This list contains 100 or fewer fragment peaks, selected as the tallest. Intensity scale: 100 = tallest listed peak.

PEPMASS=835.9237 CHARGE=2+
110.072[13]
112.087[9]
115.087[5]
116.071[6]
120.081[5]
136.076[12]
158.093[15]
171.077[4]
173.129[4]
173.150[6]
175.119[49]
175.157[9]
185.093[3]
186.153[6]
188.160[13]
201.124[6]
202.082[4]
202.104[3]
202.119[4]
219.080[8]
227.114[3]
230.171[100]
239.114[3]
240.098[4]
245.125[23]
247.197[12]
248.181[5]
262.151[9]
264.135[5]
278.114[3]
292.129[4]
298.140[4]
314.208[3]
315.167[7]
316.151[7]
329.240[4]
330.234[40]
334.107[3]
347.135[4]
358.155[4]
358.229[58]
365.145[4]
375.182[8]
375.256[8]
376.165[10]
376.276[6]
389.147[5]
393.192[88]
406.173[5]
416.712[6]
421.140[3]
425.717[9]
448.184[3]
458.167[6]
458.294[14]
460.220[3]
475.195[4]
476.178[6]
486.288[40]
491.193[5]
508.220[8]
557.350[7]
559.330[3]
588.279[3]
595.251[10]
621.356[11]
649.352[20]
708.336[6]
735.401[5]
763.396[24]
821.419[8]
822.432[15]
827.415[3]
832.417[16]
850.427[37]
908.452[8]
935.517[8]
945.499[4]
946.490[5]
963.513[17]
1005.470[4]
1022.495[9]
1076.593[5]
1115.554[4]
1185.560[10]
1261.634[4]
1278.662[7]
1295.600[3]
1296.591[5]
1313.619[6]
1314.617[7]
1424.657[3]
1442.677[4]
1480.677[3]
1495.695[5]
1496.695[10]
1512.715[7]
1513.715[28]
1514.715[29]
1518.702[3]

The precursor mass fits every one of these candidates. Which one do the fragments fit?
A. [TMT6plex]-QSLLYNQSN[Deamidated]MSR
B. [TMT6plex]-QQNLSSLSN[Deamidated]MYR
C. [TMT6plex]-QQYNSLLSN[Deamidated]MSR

The answer is C, [TMT6plex]-QQYNSLLSN[Deamidated]MSR. Matches among the b and y ions: 10 for A, 6 for B and 19 for C.

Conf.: 99%
Fragment ions: R-NH3 immonium = 112.087, Y immonium = 136.076, y1-NH3 = 158.093, int SL-CO = 173.129, y1 = 175.119, int SL = 201.124, int NS = 202.082, int MS = 219.080, tag ion = 230.171, y2-NH3 = 245.125, y2 = 262.151, int QY-CO = 264.135, int YN = 278.114, int QY = 292.129, int LSN[Deamidated]-H2O = 298.140, int SLL = 314.208, int NSL = 315.167, int LSN[Deamidated] = 316.151, a1 = 330.234, int SN[Deamidated]M = 334.107, int YNS-H2O = 347.135, b1 = 358.229, int YNS = 365.145, y3-H2O = 375.182, y3-NH3 = 376.165, y3 = 393.192, int QYN = 406.173, int SN[Deamidated]MS = 421.140, a2 = 458.294, b2 = 486.288, y4-NH3 = 491.193, y4 = 508.220, y5 = 595.251, a3 = 621.356, b3 = 649.352, y6 = 708.336, a4 = 735.401, b4 = 763.396, y7 = 821.419, a5 = 822.432, precursor-NH3^2 = 827.415, b5-H2O = 832.417, b5 = 850.427, y8 = 908.452, a6 = 935.517, b6-H2O = 945.499, b6-NH3 = 946.490, b6 = 963.513, y9-NH3 = 1005.470, y9 = 1022.495, b7 = 1076.593, y10 = 1185.560, b9-NH3 = 1261.634, b9 = 1278.662, y11-H2O = 1295.600, y11-NH3 = 1296.591, y11 = 1313.619, y11+i = 1314.617